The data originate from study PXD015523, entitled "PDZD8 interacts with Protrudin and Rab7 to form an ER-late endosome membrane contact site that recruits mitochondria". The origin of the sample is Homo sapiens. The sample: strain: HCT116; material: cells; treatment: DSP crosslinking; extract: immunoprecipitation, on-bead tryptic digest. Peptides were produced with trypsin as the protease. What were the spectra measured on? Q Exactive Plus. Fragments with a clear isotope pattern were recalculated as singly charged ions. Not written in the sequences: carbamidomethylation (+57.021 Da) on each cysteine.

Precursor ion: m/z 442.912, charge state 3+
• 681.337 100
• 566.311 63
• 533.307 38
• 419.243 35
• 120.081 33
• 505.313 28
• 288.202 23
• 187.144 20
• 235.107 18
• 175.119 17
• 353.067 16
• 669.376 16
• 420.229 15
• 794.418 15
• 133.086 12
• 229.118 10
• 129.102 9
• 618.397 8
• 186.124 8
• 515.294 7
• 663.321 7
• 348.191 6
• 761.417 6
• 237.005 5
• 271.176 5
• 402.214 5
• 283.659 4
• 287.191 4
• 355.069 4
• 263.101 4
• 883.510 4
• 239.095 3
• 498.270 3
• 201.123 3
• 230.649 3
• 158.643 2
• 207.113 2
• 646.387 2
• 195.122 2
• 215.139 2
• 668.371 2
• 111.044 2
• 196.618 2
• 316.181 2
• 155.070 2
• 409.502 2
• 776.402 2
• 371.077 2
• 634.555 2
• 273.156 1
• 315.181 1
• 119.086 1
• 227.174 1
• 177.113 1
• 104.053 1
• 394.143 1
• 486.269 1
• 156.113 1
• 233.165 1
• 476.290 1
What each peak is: 175.119 y1, 288.202 y2, 419.243 y3, 566.311 y4, 283.659 y4++, 681.337 y5, 794.418 y6, 186.124 b2, 273.156 b3, 533.307 b5, 646.387 b6, 761.417 b7, 271.176 y2-NH3, 663.321 y5-H2O, 402.214 b4-H2O, 515.294 b5-H2O, 505.313 a5, 618.397 a6, 201.123 internal LD-CO, 207.113 internal SF-CO, 227.174 internal LL, 229.118 internal LD, 235.107 internal SF, 263.101 internal DF, 348.191 internal SFL, 394.143 internal DFM, 104.053 imm. M, 120.081 imm. F
Peptide matches: {"GKSFLLDFMLR": "50%", "GKSFILDFMLR": "50%"}